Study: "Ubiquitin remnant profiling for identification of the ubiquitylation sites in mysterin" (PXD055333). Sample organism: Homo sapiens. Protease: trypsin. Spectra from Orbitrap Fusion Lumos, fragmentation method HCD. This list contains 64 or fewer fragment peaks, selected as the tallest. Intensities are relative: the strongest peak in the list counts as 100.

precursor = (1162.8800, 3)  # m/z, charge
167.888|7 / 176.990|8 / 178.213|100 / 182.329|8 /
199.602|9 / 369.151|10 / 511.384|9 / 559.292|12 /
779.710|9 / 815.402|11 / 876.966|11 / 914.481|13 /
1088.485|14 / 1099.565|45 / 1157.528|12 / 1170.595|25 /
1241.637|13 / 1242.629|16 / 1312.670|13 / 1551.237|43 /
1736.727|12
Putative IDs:
1) GGAGGSPGSSSGSGSSREDSAPVATAAAAGQVQQQQQR (0.60)
Interpreted peaks: 369.151: b6-18, 559.292: y4, 815.402: y6, 914.481: y7, 1099.565: y9, 1170.595: y10, 1241.637: y11, 1242.629: y24^2, 1312.670: y12